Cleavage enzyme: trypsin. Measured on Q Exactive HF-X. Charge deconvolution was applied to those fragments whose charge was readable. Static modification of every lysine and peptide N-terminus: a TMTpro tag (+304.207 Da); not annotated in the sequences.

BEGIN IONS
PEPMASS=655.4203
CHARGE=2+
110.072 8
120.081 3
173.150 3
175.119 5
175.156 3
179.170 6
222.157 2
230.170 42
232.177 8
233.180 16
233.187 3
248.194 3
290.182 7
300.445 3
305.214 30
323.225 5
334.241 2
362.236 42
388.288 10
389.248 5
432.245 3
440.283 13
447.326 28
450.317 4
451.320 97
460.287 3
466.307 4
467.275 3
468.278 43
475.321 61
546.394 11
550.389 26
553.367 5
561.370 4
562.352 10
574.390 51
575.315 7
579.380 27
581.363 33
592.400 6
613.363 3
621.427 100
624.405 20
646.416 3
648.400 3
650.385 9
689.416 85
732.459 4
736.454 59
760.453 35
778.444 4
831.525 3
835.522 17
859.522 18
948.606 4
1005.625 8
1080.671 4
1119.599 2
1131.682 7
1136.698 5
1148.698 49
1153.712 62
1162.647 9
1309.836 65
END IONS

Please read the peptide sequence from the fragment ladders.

From precursor m/z 655.4203 and charge 2+, the neutral mass comes to 1308.826 Da.

Starting from water plus a proton (19.018), the y series reads from the C-terminus:
y1 451.320: +432.302 = K(+304.21)
y2 550.389: +99.069 = V
y3 621.427: +71.038 = A
y4 736.454: +115.027 = D
y5 835.522: +99.068 = V
y6 948.606: +113.084 = L/I
How far from the last y ion to MH+? 361.23 = G with the terminal +304.21

Start at 1.007 (a proton) and follow the b series from the N-terminus:
b1 362.236: +361.229 = G with the terminal +304.21
b2 475.321: +113.085 = L/I
b3 574.390: +99.069 = V
b4 689.416: +115.026 = D
b5 760.453: +71.037 = A
b6 859.522: +99.069 = V
Gap between the last b ion and the whole peptide (MH+, less water): 432.30 = K(+304.21)

GLVDAVK is the matched peptide, and its calculated mass is 1308.826 Da. The masses do not tell L from I, so that choice is not read from the ladders.

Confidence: very high, 99%
What each peak is: 451.320 is y1, 550.389 is y2, 621.427 is y3, 736.454 is y4, 835.522 is y5, 948.606 is y6, 362.236 is b1, 475.321 is b2, 574.390 is b3, 689.416 is b4, 760.453 is b5, 859.522 is b6, 334.241 is a1, 447.326 is a2, 546.394 is a3, 732.459 is a5, 831.525 is a6, 646.416 is p-H2O^2+, 1309.836 is p, 305.214 is tag ion